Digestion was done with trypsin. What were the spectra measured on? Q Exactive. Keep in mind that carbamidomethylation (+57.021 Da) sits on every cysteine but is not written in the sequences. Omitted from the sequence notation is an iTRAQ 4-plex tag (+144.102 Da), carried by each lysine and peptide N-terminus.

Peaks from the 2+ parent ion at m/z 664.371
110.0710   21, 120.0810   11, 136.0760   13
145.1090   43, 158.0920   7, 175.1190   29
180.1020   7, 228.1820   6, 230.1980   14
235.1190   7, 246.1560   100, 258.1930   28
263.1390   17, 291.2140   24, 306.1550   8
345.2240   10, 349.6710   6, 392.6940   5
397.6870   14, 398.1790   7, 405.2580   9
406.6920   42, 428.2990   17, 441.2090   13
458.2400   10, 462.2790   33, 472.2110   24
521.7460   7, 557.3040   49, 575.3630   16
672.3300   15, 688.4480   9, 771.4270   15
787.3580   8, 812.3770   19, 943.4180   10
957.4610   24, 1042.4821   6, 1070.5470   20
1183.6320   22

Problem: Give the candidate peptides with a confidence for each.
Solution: {"LIGIDDVPDAR": "99%"}

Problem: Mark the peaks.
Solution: y1 175.1190 | y2 246.1560 | y4 458.2400 | y5 557.3040 | y6 672.3300 | y7 787.3580 | y9 957.4610 | y10 1070.5470 | b1 258.1930 | b3 428.2990 | y1-NH3 158.0920 | y4-NH3 441.2090 | a1 230.1980 | whole tag 145.1090

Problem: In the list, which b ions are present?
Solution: b1 and b3.

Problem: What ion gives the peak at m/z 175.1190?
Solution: Ion y1 is the peak at m/z 175.1190: the last residue (R), charge 1+.

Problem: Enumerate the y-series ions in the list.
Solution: y1, y2, y4, y5, y6, y7, y9 and y10.